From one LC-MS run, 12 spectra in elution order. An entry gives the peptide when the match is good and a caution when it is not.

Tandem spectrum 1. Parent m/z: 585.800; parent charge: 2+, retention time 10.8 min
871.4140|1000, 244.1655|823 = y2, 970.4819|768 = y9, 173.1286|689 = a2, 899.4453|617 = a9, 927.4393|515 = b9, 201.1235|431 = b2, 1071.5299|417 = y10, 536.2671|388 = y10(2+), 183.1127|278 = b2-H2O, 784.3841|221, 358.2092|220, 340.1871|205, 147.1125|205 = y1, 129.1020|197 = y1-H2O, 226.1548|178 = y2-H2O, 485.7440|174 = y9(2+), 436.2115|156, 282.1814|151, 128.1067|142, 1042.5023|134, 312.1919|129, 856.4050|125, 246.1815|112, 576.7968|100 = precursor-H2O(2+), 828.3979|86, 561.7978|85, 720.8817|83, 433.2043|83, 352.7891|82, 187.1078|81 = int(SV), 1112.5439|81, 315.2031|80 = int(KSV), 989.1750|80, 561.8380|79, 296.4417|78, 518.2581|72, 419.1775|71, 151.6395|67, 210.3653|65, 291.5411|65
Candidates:
- VTSSEKSVSPK with a sodium ion in place of a proton (+21.982 Da) (unlocalised) (40%)

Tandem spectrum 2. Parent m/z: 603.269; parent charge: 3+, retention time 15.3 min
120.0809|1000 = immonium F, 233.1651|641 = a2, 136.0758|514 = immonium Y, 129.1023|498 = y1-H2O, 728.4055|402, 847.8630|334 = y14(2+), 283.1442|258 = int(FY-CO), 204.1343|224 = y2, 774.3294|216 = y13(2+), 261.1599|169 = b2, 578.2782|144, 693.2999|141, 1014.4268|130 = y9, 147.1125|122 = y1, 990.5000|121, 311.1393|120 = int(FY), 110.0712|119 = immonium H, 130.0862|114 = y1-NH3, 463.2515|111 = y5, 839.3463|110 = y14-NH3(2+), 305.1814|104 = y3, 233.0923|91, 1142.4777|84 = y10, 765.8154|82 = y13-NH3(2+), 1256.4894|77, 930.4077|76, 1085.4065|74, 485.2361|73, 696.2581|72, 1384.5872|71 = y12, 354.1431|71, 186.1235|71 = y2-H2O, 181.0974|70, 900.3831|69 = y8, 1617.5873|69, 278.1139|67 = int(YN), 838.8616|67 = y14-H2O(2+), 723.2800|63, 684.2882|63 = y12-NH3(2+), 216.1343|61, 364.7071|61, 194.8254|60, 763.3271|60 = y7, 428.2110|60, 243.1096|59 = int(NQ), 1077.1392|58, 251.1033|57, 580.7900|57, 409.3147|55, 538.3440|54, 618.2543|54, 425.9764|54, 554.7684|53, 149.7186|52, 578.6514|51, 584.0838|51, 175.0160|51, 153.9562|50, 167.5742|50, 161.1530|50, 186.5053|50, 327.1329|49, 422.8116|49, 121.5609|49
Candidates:
- IFYNQQNHYDGTTGK, carrying a sodium ion in place of a proton (+21.982 Da) at an undetermined site (90%)

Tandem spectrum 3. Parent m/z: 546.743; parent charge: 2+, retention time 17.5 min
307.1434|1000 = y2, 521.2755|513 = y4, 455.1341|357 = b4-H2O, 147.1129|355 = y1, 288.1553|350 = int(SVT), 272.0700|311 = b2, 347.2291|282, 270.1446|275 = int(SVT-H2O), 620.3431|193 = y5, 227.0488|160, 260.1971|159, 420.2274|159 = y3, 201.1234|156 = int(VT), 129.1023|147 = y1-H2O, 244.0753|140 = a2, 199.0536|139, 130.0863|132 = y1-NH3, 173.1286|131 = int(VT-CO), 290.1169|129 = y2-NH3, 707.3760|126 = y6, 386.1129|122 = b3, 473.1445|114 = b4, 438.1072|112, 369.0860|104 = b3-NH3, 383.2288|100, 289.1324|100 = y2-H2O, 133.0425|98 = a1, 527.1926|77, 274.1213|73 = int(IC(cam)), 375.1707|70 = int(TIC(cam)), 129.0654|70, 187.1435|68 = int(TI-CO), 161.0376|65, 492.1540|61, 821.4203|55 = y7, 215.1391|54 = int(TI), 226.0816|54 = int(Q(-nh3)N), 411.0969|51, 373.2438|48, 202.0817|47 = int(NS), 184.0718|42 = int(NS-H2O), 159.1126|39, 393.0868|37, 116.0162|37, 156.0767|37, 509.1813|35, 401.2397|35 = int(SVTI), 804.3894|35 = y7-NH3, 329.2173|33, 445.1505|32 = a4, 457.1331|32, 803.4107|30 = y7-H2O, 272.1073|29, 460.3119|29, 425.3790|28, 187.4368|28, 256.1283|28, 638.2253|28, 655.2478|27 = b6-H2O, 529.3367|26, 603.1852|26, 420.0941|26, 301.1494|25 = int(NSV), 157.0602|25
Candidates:
- C(cam)Q(-nh3)NSVTIC(cam)K (75%)

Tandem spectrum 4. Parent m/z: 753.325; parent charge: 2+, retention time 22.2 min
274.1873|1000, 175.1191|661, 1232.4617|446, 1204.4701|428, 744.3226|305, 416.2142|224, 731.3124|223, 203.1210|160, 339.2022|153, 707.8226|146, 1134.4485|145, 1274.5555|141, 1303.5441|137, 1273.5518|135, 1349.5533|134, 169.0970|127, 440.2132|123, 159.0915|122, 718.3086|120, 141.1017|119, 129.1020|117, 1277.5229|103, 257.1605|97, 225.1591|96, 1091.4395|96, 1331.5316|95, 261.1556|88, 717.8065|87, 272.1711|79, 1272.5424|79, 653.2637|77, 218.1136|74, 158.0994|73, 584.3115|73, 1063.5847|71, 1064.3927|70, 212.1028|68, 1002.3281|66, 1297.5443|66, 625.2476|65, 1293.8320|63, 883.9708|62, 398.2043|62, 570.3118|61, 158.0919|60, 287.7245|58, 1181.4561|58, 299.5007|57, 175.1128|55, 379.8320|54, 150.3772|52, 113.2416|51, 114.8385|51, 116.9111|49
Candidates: unknown

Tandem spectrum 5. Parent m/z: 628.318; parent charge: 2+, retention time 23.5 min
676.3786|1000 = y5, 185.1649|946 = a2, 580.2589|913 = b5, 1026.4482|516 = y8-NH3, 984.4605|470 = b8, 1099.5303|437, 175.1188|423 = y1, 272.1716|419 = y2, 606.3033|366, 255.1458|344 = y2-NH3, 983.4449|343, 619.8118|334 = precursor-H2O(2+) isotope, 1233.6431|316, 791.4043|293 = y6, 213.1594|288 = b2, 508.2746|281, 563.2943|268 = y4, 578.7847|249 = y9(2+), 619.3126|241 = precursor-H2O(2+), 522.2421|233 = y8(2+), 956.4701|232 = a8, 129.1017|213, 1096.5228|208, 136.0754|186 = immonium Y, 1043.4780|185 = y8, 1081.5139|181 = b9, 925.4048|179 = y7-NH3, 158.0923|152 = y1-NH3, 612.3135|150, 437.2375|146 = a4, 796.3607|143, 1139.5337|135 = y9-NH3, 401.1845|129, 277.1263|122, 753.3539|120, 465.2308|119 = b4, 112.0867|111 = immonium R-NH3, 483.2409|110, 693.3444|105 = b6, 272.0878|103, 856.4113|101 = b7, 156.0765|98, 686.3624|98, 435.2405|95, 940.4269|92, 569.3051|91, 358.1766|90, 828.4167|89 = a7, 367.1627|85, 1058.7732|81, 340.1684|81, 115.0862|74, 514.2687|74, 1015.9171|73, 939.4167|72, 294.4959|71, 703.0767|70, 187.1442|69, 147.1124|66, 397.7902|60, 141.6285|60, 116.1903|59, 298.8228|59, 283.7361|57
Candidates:
- VLTEDIYQPR, carrying a sodium ion in place of a proton (+21.982 Da) at an undetermined site (90%)

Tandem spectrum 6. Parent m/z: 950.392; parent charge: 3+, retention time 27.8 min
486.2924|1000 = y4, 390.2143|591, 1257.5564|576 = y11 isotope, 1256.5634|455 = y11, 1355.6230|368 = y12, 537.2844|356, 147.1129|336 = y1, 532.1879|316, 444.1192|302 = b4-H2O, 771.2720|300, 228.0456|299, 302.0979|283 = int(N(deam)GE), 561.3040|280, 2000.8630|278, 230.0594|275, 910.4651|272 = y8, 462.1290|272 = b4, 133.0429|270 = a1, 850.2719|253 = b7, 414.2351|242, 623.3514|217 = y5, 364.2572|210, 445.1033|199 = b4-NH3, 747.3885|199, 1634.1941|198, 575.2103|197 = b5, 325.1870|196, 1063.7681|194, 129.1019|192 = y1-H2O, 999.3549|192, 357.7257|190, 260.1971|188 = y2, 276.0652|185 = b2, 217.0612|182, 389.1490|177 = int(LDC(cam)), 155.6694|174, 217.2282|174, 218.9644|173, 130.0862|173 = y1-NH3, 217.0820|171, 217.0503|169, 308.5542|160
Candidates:
- C(cam)N(deam)GELDC(cam)ITGEDEVGC(cam)EETGHPEIK (90%)
Modifications: carbamidomethylation on C1, deamidation on N2, carbamidomethylation on C7 and carbamidomethylation on C16; Matched intensity: 52%; Residues whose order the peaks leave open: C1-N2, G3-E4, D6-C7, I8-E13, G15-E17, E18-G20, P22-E23

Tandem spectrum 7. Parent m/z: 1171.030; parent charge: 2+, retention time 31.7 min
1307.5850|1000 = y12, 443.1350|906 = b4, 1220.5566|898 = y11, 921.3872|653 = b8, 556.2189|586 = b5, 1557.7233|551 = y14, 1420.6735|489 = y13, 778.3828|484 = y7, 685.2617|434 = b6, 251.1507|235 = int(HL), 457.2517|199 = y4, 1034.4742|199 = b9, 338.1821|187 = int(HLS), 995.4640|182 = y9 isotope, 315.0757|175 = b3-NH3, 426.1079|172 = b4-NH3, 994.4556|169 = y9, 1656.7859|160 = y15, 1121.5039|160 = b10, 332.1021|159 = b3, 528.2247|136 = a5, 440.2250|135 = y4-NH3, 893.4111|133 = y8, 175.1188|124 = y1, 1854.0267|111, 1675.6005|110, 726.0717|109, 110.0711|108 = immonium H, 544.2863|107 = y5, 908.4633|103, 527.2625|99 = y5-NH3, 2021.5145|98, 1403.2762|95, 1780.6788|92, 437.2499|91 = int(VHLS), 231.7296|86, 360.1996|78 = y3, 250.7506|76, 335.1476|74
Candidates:
- C(cam)GNQ(-nh3)LEVHLSPETDAYSPGQR (55%)
- C(cam)GN(-nh3)QLEVHLSPETDAYSPGQR (20%)

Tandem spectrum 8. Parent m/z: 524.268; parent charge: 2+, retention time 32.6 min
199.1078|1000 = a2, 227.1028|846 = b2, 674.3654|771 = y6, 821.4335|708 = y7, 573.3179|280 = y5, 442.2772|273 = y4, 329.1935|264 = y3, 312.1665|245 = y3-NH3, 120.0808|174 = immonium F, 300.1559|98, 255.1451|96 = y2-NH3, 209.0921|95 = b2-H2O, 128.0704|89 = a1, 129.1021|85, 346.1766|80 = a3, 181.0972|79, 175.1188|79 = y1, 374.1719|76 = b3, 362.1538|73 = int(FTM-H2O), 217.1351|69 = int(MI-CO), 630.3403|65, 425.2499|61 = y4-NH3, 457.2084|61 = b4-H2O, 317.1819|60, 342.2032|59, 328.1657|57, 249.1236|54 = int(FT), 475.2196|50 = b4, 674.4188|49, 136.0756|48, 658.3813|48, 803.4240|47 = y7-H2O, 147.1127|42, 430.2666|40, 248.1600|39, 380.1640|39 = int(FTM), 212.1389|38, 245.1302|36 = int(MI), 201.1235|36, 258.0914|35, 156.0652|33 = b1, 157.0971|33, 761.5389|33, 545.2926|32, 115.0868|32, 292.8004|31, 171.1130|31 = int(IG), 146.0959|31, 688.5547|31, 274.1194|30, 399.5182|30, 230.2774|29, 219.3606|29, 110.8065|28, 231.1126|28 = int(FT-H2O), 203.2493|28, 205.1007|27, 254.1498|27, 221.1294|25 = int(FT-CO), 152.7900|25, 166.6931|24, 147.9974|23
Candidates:
- (+26)-EAFTMIGPR (90%)
Modifications: an acetaldehyde adduct on the N-terminus; Matched intensity: 80%; Residues whose order the peaks leave open: G7-P8

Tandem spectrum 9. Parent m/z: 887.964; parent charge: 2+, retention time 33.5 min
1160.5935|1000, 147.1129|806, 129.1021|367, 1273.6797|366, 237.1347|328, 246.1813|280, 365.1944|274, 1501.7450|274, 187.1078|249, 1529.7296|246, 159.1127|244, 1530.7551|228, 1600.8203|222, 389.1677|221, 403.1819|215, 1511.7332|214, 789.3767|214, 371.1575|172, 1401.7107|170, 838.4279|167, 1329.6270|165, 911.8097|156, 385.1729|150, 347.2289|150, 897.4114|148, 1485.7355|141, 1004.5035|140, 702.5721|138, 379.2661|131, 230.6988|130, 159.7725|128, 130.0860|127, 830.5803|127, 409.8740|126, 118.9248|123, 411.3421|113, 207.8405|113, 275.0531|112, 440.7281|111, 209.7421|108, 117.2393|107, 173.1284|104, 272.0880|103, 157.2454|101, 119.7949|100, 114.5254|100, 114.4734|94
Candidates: not identified

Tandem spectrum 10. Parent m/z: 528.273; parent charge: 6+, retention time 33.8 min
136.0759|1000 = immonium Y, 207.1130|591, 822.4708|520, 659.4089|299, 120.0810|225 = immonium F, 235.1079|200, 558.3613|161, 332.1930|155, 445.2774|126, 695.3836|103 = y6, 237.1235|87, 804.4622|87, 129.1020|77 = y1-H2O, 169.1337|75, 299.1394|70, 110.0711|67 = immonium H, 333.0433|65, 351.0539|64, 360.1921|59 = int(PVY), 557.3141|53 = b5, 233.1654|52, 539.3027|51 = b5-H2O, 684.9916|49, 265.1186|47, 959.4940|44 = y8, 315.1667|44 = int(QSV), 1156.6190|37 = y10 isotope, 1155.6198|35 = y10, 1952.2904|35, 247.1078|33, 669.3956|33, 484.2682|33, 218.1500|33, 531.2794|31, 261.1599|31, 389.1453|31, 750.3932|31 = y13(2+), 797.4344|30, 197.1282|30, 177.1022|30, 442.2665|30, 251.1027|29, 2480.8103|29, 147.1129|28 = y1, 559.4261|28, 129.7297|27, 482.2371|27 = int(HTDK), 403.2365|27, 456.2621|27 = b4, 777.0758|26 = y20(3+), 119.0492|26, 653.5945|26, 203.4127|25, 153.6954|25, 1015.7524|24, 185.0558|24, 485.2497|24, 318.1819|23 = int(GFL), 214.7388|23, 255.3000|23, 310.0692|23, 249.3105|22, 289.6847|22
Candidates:
- KMPVTYDN(deam)GFLFIHTDKPVYTPHQSVK at M+1 (85%)
- KMPVTYDNGFLFIHTDKPVYTPHQSVK at M+2 (5%)
Modifications: deamidation on N8; Matched intensity: 36%; Residues whose order the peaks leave open: K1-V4, Y6-D7, N8-H14, T15-K17, P18-V19, Y20-T21, P22-V26

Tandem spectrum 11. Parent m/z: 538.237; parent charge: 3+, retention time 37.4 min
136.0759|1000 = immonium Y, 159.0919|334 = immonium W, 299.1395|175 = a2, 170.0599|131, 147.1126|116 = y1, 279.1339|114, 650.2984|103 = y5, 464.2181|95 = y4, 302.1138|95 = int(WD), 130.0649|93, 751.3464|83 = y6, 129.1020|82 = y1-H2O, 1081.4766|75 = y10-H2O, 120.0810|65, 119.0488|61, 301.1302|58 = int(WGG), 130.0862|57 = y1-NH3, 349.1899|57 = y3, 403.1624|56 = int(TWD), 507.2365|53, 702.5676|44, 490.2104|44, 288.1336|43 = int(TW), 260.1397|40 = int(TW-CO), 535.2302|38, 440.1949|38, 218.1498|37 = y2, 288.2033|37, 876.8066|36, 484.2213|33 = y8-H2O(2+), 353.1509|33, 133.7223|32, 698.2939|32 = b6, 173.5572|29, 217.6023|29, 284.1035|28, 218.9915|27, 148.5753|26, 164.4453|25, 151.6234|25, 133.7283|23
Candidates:
- YYWGGAYTWDMAK at M+1 (99%)
Modifications: none; Matched intensity: 71%; Residues whose order the peaks leave open: Y1-A6

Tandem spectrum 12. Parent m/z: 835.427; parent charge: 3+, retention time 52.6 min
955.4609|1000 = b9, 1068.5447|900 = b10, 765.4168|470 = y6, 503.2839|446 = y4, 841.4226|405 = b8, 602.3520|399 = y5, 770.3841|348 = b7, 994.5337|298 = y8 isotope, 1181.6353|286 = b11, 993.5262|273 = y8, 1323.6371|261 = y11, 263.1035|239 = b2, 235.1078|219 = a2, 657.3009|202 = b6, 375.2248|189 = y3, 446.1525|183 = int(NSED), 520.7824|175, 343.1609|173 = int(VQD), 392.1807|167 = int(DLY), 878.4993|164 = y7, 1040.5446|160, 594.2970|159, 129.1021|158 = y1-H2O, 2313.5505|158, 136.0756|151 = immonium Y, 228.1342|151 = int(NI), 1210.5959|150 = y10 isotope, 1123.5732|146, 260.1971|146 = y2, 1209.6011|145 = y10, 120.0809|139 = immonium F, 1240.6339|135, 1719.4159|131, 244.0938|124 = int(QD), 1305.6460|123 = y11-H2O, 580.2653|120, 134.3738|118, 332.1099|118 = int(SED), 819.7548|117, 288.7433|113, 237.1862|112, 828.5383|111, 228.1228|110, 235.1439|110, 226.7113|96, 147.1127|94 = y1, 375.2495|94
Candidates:
- N(deam)FVASHIANILNSEDLYVQDLK (98%)
Modifications: deamidation on N1; Matched intensity: 79%; Residues whose order the peaks leave open: N1-F2, V3-H6, S13-E14

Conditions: Proteins were cut into peptides with trypsin. Mass spectrometer used: Q Exactive.